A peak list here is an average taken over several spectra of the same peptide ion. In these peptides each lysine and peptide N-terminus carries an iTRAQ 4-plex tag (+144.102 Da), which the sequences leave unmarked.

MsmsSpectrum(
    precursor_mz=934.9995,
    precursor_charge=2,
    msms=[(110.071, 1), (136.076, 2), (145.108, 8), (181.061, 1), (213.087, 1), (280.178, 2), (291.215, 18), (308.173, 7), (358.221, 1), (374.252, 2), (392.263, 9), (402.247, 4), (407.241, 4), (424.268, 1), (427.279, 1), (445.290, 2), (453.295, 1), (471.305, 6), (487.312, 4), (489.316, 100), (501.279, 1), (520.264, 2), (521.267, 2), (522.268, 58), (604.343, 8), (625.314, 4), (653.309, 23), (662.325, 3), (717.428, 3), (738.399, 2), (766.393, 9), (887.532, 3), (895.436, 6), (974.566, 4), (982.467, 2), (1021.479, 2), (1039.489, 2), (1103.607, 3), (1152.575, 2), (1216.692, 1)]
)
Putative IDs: {"YVDMIESGIIDPTK": "99%"}
Modified residues: only the fixed ones; Chemical formula: C78[13C]6H137N17[15N]2O26S; Monoisotopic mass: 1867.9845 Da; Share of listed intensity explained: 92%
Interpreted peaks: {"136.076": "immonium Y", "145.108": "tag ion", "213.087": "int(DP)", "280.178": "a1+", "291.215": "y1+", "308.173": "b1+", "374.252": "y2-H2O+", "392.263": "y2+", "407.241": "b2+", "471.305": "y3-H2O+", "489.316": "y3+", "522.268": "b3+", "604.343": "y4+", "625.314": "a4+", "653.309": "b4+", "717.428": "y5+", "738.399": "a5+", "766.393": "b5+", "887.532": "y7+", "895.436": "b6+", "974.566": "y8+", "982.467": "b7+", "1021.479": "b8-H2O+", "1039.489": "b8+", "1103.607": "y9+", "1152.575": "b9+", "1216.692": "y10+"}

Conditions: This sample is of Plasmodium falciparum origin. Fragmented by HCD.